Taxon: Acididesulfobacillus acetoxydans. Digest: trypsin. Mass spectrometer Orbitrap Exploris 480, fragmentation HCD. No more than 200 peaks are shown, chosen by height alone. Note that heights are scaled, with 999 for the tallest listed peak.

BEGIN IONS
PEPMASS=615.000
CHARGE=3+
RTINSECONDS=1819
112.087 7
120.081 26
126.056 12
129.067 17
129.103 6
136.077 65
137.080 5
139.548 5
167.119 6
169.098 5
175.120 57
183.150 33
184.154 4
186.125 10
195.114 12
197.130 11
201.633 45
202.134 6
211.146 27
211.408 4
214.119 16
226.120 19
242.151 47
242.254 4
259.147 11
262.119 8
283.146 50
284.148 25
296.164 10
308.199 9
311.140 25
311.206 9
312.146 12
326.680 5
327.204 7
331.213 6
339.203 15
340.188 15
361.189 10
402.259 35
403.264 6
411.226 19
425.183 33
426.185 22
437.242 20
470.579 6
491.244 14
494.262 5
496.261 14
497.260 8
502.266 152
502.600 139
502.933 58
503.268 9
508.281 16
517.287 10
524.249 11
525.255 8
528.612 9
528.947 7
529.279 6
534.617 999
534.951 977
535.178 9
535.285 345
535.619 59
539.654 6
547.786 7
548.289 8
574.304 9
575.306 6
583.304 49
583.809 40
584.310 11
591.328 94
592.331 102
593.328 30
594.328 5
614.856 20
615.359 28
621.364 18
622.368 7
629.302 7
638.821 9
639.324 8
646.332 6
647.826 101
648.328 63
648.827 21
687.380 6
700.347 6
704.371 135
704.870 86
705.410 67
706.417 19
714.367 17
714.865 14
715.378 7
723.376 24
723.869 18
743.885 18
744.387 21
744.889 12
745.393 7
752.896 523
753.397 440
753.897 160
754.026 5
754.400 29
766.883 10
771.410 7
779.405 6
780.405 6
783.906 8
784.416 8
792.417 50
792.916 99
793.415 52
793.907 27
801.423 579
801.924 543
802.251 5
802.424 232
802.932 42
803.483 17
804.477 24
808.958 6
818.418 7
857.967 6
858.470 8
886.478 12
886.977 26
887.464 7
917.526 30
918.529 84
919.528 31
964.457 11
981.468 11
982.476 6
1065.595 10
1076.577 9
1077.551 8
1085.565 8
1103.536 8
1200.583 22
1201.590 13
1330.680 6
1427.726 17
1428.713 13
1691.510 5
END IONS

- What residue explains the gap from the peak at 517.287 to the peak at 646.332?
  Difference 129.045, in line with glutamate (E) (residue mass 129.043).

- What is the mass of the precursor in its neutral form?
  1841.978 Da, calculated as (m/z − 1.00728) × 3.

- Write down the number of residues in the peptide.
  Peptide length = 17 residues.

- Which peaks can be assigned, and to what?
  534.617: y14^3; 534.951: y14^3 iso1; 801.423: y14^2; 801.924: y14^2 iso1; 752.896: y13^2; 753.397: y13^2 iso1; 535.285: y14^3 iso2; 802.424: y14^2 iso2; 753.897: y13^2 iso2; 704.371: y12^2; 647.826: y11^2; 792.916: y14-NH3^2; 704.870: y12^2 iso1; 136.077: Imm-Y; 648.328: y11^2 iso1; 535.619: y14^3 iso3; 175.120: y1; 793.415: y14-NH3^2 iso1; 792.417: y14-H2O^2; 583.304: y10^2; 242.151: b3; 201.633: y3^2; 802.932: y14^2 iso3; 583.809: y10^2 iso1; 402.259: y3; 183.150: internal LP-CO; 754.400: y13^2 iso3; 211.146: internal LP; 648.827: y11^2 iso2; 744.387: y13-NH3^2; 437.242: internal PPLE; 411.226: internal PLEA; 621.364: internal PPLEAI; 743.885: y13-H2O^2; 129.067: b2; 508.281: internal PPLEA; 339.203: b4; 340.188: internal PLE; 491.244: y8^2; 195.114: internal PP; 744.889: y13-NH3^2 iso1; 886.478: y16^2; 584.310: y10^2 iso2; 259.147: y4^2; 964.457: y8-NH3; 517.287: y4; 638.821: y11-H2O^2; 574.304: y10-H2O^2; 308.199: internal LPP; 548.289: y9^2 iso1; 639.324: y11-H2O^2 iso1; 858.470: y15^2 iso1; 629.302: y5-NH3; 112.087: Imm-R-NH3; 818.418: y7; 622.368: internal PPLEAI iso1; 745.393: y13-NH3^2 iso2; 547.786: y9^2; 700.347: y6-NH3; 857.967: y15^2; 202.134: y3^2 iso1; 687.380: internal PLEAIY; 403.264: y3 iso1; 646.332: y5; 167.119: internal PP-CO; 137.080: Imm-Y iso1; 184.154: internal LP-CO iso1

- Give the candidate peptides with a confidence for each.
  - AGLPPLEAIYTAEDARR, 0.99